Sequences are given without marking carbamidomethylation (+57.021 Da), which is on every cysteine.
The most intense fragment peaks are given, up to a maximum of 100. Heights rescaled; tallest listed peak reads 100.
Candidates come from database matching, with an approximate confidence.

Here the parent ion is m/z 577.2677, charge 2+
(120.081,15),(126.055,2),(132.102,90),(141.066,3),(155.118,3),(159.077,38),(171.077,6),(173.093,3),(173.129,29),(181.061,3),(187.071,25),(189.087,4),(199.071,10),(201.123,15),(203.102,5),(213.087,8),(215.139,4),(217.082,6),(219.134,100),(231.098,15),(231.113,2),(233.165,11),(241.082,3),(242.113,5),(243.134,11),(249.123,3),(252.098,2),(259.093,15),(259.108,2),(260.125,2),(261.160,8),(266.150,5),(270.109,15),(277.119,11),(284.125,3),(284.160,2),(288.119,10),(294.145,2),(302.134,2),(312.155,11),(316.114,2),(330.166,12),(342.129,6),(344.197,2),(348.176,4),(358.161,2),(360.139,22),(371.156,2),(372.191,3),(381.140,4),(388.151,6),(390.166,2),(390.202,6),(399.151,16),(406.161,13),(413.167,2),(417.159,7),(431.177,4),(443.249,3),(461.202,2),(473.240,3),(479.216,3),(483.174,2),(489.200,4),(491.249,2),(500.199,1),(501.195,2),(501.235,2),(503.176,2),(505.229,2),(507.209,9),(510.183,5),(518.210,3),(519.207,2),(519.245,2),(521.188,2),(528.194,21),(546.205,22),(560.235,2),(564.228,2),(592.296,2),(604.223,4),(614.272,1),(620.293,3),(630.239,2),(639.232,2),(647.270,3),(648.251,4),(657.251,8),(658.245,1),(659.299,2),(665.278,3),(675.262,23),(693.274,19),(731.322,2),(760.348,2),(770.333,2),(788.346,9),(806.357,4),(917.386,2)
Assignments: y2 at 219.134, y1 at 132.102, a2 at 159.077, b2 at 187.071, b6-H2O at 675.262, b5 at 546.205, TEE internal at 360.139, b5-H2O at 528.194, b6 at 693.274, b4-H2O at 399.151, b3-H2O at 270.109, TE internal at 231.098, y2-H2O at 201.123, EE internal at 259.093, immonium F at 120.081, EEF internal at 406.161, y3-H2O at 330.166, FI-CO internal at 233.165, IE internal at 243.134, EF internal at 277.119, ES-H2O internal at 199.071, b3 at 288.119, b7-H2O at 788.346, TEEF internal at 507.209, TE-H2O internal at 213.087, FI internal at 261.160, b4 at 417.159, TEE-H2O internal at 342.129, EFI internal at 390.202, EEF-H2O internal at 388.151, ES internal at 217.082, TE-CO internal at 203.102, b7 at 806.357, ES-CO internal at 189.087, IE-CO internal at 215.139, y3 at 348.176, ATEE internal at 431.177, a6 at 665.278, EF-CO internal at 249.123, EE-H2O internal at 241.082, ATE-H2O internal at 284.125, a5 at 518.210, y4-H2O at 443.249, AT internal at 173.093, EFI-H2O internal at 372.191, a3 at 260.125, EF-H2O internal at 259.108, EEFI internal at 519.245, b8-H2O at 917.386, ATE internal at 302.134
Peptide: DATEEFIESL
Estimated probability: 0.99
Mass error: +1.9 ppm; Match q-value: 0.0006; Measured neutral mass: 1152.521 Da; Order not shown by the fragments: D1-A2

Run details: The protease here was Asp-N. Instrument: Orbitrap Exploris 480, HCD.